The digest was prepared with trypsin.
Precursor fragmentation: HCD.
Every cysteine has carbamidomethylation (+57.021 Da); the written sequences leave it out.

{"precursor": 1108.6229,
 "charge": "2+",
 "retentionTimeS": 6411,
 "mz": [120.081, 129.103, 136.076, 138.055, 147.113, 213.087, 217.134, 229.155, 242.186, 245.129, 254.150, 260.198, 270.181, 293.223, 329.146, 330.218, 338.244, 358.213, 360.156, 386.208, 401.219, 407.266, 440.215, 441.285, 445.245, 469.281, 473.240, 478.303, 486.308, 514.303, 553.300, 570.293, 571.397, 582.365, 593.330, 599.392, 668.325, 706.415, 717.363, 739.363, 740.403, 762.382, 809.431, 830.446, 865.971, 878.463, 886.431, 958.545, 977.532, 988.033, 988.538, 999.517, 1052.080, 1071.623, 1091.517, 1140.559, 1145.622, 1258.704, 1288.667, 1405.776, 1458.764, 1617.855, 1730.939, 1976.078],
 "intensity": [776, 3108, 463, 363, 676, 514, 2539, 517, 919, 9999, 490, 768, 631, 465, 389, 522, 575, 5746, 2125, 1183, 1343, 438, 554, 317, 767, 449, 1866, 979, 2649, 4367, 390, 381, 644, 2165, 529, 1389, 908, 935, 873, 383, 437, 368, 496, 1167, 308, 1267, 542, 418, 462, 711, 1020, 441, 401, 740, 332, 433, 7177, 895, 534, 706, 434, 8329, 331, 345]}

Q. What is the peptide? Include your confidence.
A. LKPFIPDFIPAVGDIDAFLK (0.99)

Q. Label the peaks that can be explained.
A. internal-PF (245.13), y15 (1617.86), y11 (1145.62), internal-PFI (358.21), y1-H2O (129.10), b4 (486.31), internal-PF-CO (217.13), b5-NH3 (582.37), internal-PDF (360.16), internal-FIPD (473.24), b5 (599.39), y8 (878.46), y18^2+ M+1 (988.54), y4 (478.30), y6 (706.42), b2 (242.19), y12 (1258.70), internal-PFIPDF (717.36), imm(F) (120.08), y2 (260.20), b9 (1071.62), y18^2+ (988.03), y13 (1405.78), y1 (147.11), a5 (571.40), internal-PAVGD (440.22), y5 (593.33), internal-PD (213.09), y15^2+ (809.43), y9 (977.53), b4-NH3 (469.28), y3 (407.27), b8 (958.55), y19^2+ (1052.08), internal-PAVGDI (553.30), internal-PFIPD (570.29), y16 (1730.94), y16^2+ (865.97)

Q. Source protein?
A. Intraflagellar transport protein 46 homolog (IFT46, Q9NQC8), residues 99 to 118.

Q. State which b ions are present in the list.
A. b2, b4, b5, b8 and b9.